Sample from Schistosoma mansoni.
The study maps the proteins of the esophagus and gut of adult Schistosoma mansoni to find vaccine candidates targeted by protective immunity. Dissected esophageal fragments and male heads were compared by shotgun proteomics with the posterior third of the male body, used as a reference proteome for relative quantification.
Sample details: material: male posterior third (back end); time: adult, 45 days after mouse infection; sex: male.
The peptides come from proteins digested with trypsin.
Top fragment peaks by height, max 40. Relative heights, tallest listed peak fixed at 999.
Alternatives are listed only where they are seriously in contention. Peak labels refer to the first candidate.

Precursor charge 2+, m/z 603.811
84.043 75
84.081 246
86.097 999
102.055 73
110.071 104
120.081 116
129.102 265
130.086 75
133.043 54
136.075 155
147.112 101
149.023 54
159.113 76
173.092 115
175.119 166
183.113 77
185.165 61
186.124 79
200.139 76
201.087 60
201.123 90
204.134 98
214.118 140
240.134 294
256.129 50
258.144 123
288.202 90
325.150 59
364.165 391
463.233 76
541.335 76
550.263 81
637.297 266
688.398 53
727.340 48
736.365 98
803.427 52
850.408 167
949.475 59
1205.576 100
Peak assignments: 147.112 (y1), 204.134 (y2), 364.165 (y3), 463.233 (y4), 550.263 (y5), 637.297 (y6), 736.365 (y7), 850.408 (y8), 949.475 (y9), 258.144 (b3), 129.102 (y1-H2O), 130.086 (y1-NH3), 186.124 (y2-H2O), 240.134 (b3-H2O), 183.113 (SI-H2O internal), 201.123 (SI internal), 214.118 (VN internal), 84.081 (immonium K-NH3), 86.097 (immonium L/I), 133.043 (immonium C(cam))
Peptide candidates:
#1 GSIVNVSSVC(cam)GK (confidence 0.99)
Modifications: carbamidomethylation on C10; Calculated mass: 1205.6074 Da; Matched intensity: 69%; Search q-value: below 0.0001; Measured neutral mass: 1205.607 Da